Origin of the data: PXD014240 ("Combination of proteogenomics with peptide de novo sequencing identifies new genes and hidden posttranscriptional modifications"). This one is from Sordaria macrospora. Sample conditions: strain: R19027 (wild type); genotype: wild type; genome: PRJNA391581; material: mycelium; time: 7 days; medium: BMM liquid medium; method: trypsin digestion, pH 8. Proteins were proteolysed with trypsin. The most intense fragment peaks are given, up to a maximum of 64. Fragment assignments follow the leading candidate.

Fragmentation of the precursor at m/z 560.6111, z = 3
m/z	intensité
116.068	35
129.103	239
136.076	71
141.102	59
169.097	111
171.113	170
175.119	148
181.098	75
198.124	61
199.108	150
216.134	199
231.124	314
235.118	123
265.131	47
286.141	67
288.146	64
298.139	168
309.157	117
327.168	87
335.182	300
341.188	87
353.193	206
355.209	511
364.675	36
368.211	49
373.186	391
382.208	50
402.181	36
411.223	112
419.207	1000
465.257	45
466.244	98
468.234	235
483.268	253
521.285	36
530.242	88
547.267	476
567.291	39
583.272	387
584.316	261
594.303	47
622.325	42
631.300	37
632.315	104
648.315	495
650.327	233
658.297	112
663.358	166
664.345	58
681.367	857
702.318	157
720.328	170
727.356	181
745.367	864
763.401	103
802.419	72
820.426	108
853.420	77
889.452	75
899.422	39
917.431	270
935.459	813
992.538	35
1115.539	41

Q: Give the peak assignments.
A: {"141.102": "internal PA-28", "169.097": "internal PA", "171.113": "internal LG", "175.119": "y1", "198.124": "b2-18", "199.108": "b2-17", "216.134": "b2", "235.118": "internal HP", "286.141": "internal LGD", "298.139": "internal PAE", "309.157": "internal PTQ-18", "327.168": "internal PTQ", "335.182": "b3-18", "341.188": "y6-64^2", "353.193": "b3", "355.209": "y3-64", "364.675": "y6-17^2", "373.186": "y6^2", "382.208": "b7^2", "402.181": "y3-17", "411.223": "internal PAEL", "419.207": "y3", "468.234": "b9^2", "483.268": "y4-64", "521.285": "b5", "530.242": "y4-17", "547.267": "y4", "567.291": "b11^2", "583.272": "internal PAELGD", "584.316": "y5-64", "632.315": "b6-18", "648.315": "y5", "650.327": "b6", "681.367": "y6-64", "727.356": "y6-18", "745.367": "y6", "763.401": "b7", "802.419": "b8-18", "820.426": "b8", "853.420": "y8-64", "935.459": "b9", "1115.539": "b11-18"}

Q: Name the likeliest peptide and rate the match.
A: SKHPAELGDPTQPM(ox)R
Probability correct: 99%